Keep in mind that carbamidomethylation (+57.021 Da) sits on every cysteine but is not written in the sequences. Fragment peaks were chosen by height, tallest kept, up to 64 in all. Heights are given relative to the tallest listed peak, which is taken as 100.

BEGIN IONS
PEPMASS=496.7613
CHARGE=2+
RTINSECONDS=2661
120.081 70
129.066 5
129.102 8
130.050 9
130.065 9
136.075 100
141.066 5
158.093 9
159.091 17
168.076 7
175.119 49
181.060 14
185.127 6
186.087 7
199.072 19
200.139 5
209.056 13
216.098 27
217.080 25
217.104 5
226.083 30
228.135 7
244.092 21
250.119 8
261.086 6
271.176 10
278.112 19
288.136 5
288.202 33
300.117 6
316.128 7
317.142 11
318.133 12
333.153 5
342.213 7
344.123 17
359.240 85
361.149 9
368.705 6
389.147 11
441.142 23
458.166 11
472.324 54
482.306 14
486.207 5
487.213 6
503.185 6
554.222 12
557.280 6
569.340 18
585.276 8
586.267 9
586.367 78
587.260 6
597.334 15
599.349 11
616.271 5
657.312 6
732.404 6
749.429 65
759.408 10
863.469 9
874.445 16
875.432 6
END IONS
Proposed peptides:
1. ENYNIALR - firm
Modified residues: none | Theoretical neutral mass: 991.5087 Da | Bond coverage: 7 of 7 | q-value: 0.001
Peak assignments: 175.119 [y1 +R], 288.202 [y2 +L], 359.240 [y3 +A], 472.324 [y4 +I], 586.367 [y5 +N], 749.429 [y6 +Y], 863.469 [y7 +N], 244.092 [b2 +EN], 158.093 [y1-NH3], 271.176 [y2-NH3], 342.213 [y3-NH3], 569.340 [y5-NH3], 732.404 [y6-NH3], 226.083 [b2-H2O], 389.147 [b3-H2O], 503.185 [b4-H2O], 616.271 [b5-H2O], 216.098 [a2], 185.127 [int. IA], 200.139 [int. NI-CO], 228.135 [int. NI], 250.119 [int. NY-CO], 278.112 [int. NY], 136.075 [immonium Y]

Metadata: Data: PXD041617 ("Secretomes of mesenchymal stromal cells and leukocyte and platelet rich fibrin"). The material is from Homo sapiens. The study compares the secreted proteome of human bone marrow mesenchymal stromal cells with that of leukocyte- and platelet-rich fibrin, an established growth-factor therapy, in the context of wound healing and regeneration. Conditioned media from three donors per group were analysed by label-free quantitative proteomics, with an additional pooled sample per group. Experimental condition: material: L-PRF conditioned medium; extract: conditioned medium, 3 kDa ultrafiltration. Cleaved with trypsin. The fragmentation method was HCD, and the measurements were made on LTQ Orbitrap Elite.